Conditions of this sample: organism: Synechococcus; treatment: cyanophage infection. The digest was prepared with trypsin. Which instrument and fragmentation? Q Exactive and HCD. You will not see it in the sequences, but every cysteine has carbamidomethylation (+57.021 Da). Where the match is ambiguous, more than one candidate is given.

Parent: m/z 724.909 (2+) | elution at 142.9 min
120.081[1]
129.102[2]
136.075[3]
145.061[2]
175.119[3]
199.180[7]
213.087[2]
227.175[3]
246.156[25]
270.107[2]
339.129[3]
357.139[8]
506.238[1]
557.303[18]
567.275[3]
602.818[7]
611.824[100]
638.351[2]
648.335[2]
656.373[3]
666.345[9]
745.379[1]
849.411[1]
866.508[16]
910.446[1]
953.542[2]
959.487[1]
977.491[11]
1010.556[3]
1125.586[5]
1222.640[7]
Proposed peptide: LLPN(deam)GSPLVPVDAR
Confidence in the match: confident, 99%
PTMs: deamidation on N4
Formula: C65H109N17O20
Residues whose order the peaks leave open: P7-L8, P10-D12
Explained peaks: 145.061 is internal-GS; 175.119 is y1; 199.180 is a2; 213.087 is internal-PN(deam); 227.175 is b2; 246.156 is y2; 270.107 is internal-PN(deam)G; 357.139 is internal-PN(deam)GS; 557.303 is y5; 567.275 is internal-PN(deam)GSPL; 602.818 is y12-18(2+); 611.824 is y12(2+); 656.373 is y6; 866.508 is y8; 953.542 is y9; 1010.556 is y10; 1125.586 is y11; 1222.640 is y12